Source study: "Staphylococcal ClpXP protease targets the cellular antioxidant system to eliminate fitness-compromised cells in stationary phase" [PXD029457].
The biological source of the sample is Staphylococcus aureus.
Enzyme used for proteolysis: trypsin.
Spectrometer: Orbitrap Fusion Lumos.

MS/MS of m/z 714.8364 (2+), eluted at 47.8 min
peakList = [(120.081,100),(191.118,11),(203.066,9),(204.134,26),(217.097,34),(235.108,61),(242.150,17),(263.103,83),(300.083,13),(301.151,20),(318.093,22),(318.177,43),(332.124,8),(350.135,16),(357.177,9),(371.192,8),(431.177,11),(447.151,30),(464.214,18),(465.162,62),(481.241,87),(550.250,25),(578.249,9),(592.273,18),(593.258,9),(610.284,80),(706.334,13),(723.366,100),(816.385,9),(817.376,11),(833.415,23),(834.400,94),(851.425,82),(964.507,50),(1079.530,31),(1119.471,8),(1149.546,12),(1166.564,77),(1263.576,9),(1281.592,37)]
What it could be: {"FDSDIQLEYNGK": 0.99}
Modified residues: none
Bonds covered: 10 of 11
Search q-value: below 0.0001
Order not shown by the fragments: G11-K12
Peak assignments:
204.134: y2
318.177: y3
481.241: y4
610.284: y5
723.366: y6
851.425: y7
964.507: y8
1079.530: y9
1166.564: y10
1281.592: y11
263.103: b2
350.135: b3
465.162: b4
578.249: b5
301.151: y3-NH3
464.214: y4-NH3
592.273: y5-H2O
593.258: y5-NH3
833.415: y7-H2O
834.400: y7-NH3
1149.546: y10-NH3
1263.576: y11-H2O
332.124: b3-H2O
447.151: b4-H2O
235.108: a2
550.250: a5
203.066: internal DS
242.150: internal IQ
300.083: internal DSD-H2O
318.093: internal DSD
357.177: internal DIQ
371.192: internal QLE
431.177: internal DSDI
120.081: imm(F)